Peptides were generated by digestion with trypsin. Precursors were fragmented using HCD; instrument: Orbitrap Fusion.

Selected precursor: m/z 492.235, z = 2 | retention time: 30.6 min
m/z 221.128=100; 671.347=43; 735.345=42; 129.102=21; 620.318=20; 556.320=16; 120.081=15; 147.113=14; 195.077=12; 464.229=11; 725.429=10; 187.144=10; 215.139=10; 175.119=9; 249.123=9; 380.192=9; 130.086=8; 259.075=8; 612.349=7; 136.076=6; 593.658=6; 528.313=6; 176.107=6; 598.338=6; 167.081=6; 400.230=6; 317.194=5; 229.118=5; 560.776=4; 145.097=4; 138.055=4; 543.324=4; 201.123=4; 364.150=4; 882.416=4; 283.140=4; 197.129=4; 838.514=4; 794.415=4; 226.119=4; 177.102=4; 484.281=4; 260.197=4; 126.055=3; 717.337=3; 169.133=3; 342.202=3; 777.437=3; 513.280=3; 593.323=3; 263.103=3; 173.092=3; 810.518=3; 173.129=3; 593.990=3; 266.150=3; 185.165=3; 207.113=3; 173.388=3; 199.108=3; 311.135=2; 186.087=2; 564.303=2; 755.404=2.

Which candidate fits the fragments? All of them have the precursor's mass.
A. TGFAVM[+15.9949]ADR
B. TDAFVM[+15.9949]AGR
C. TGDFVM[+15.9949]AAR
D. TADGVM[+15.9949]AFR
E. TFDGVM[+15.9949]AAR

Answer: E
Matched b and y ions stand at 2 for A, 2 for B, 4 for C, 3 for D and 8 for E.

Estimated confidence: 0.99
Peak assignments: 120.081 (imm F), 175.119 (y1), 221.128 (a2), 249.123 (b2), 263.103 (int FD), 317.194 (y3), 364.150 (b3), 400.230 (y4-CH4SO), 464.229 (y4), 556.320 (y6-CH4SO), 620.318 (y6), 671.347 (y7-CH4SO), 717.337 (y7-H2O), 735.345 (y7), 882.416 (y8)